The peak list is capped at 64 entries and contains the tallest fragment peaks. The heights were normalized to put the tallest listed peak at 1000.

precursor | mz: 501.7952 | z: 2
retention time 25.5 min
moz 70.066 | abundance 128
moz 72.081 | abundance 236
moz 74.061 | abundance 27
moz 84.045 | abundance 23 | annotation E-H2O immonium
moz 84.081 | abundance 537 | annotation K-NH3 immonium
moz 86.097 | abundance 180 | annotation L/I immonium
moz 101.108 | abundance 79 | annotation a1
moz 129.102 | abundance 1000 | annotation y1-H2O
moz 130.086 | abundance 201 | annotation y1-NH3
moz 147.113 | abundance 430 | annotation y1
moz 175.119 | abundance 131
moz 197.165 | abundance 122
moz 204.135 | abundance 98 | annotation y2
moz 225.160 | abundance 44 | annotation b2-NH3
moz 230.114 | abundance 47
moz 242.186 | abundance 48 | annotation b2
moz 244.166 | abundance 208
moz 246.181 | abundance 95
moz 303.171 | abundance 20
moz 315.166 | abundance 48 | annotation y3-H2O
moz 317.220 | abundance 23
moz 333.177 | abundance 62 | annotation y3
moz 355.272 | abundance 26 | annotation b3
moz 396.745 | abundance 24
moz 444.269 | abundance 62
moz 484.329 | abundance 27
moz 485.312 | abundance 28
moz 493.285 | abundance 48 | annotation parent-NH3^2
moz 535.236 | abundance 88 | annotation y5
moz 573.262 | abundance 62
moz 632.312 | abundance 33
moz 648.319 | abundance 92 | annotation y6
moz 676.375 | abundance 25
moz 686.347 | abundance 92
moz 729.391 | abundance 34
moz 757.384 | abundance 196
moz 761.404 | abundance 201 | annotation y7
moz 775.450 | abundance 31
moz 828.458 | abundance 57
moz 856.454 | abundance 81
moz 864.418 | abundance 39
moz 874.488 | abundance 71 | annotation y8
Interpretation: KIILSDEGK - 99%
Modifications: none; Formula: C44H79N11O15; Calculated monoisotopic mass: 1001.5757 Da; Mass error: +0.1 ppm; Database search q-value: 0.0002; Stretches of unproven order: S5-D6

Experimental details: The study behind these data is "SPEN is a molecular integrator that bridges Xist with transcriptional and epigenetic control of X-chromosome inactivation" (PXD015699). Sample species: Mus musculus. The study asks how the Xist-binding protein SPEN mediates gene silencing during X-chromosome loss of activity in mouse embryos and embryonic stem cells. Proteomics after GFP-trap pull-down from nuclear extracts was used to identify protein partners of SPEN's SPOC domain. Sample details: material: nuclear extract; extract: GFP-trap immunoprecipitate. Proteins were proteolysed with trypsin. Note that the data were acquired on Q Exactive HF-X with HCD fragmentation.